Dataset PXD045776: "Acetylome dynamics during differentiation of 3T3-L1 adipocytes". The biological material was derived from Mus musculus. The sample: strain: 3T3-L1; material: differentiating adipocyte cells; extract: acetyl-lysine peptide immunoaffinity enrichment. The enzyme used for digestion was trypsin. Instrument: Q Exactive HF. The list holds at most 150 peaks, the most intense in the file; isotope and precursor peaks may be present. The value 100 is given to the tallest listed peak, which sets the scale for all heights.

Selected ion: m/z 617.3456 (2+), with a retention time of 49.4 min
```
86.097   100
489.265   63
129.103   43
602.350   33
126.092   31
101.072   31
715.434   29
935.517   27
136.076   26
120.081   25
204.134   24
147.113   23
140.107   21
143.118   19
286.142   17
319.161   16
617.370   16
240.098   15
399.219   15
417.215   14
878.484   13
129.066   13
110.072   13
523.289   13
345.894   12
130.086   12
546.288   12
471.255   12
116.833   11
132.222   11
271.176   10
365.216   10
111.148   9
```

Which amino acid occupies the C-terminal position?
Lysine (K).

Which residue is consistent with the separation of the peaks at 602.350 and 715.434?
Subtraction gives 113.084, which matches the residue mass of leucine or isoleucine (L/I) (113.084).

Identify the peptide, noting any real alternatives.
  IGQGYLIK(+42.01)DGK	near certain

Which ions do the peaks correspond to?
- 86.097: imm. L/I
- 101.072: imm. Q
- 126.092: imm. K(ac)-NH3
- 129.103: y1-H2O
- 130.086: y1-NH3
- 136.076: imm. Y
- 143.118: a2
- 147.113: y1
- 204.134: y2
- 271.176: a3
- 286.142: int. K(+42.01)D
- 319.161: y3
- 471.255: y4-H2O
- 489.265: y4
- 523.289: y9-H2O^2+
- 602.350: y5
- 715.434: y6
- 935.517: y8

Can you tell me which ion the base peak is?
The signal at m/z 86.097 corresponds to imm. L/I, namely the immonium ion of leucine or isoleucine.

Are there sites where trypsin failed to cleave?
None.